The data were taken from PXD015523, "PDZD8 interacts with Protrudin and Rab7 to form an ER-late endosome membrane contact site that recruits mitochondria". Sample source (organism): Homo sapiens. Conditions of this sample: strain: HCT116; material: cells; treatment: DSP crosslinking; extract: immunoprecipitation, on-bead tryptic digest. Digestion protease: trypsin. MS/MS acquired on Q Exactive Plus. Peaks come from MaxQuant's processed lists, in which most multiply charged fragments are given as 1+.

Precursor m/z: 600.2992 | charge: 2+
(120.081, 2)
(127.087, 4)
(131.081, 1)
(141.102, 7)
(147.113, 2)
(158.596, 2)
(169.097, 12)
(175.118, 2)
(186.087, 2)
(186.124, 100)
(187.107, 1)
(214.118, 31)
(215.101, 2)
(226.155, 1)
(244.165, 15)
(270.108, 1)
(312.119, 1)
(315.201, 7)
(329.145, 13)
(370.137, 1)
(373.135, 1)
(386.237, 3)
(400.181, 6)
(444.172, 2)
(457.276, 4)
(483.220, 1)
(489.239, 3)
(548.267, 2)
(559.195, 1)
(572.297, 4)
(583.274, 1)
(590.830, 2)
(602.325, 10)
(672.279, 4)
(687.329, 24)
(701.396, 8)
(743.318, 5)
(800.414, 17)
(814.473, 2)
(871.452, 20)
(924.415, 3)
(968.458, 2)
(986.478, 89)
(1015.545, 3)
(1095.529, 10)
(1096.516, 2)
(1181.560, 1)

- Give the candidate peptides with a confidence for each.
  NVDAIDDAAAPK
Est. probability: 99%
Next best: none

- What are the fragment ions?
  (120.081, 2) unknown
(127.087, 4) unknown
(131.081, 1) unknown
(141.102, 7) internal AP-CO
(147.113, 2) y1
(158.596, 2) unknown
(169.097, 12) internal AP
(175.118, 2) unknown
(186.087, 2) unknown
(186.124, 100) a2
(187.107, 1) internal VD-CO
(214.118, 31) b2
(215.101, 2) internal VD
(226.155, 1) y2-H2O
(244.165, 15) y2
(270.108, 1) unknown
(312.119, 1) b3-NH3
(315.201, 7) y3
(329.145, 13) b3
(370.137, 1) unknown
(373.135, 1) internal DDAA
(386.237, 3) y4
(400.181, 6) b4
(444.172, 2) unknown
(457.276, 4) y5
(483.220, 1) unknown
(489.239, 3) unknown
(548.267, 2) unknown
(559.195, 1) unknown
(572.297, 4) y6
(583.274, 1) unknown
(590.830, 2) unknown
(602.325, 10) unknown
(672.279, 4) unknown
(687.329, 24) y7
(701.396, 8) unknown
(743.318, 5) b7
(800.414, 17) y8
(814.473, 2) unknown
(871.452, 20) y9
(924.415, 3) unknown
(968.458, 2) unknown
(986.478, 89) y10
(1015.545, 3) unknown
(1095.529, 10) unknown
(1096.516, 2) unknown
(1181.560, 1) unknown

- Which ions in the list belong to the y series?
  y1, y2, y3, y4, y5, y6, y7, y8, y9 and y10.

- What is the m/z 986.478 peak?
  m/z 986.478 = y10; the last 10 residues (DAIDDAAAPK), charge 1+.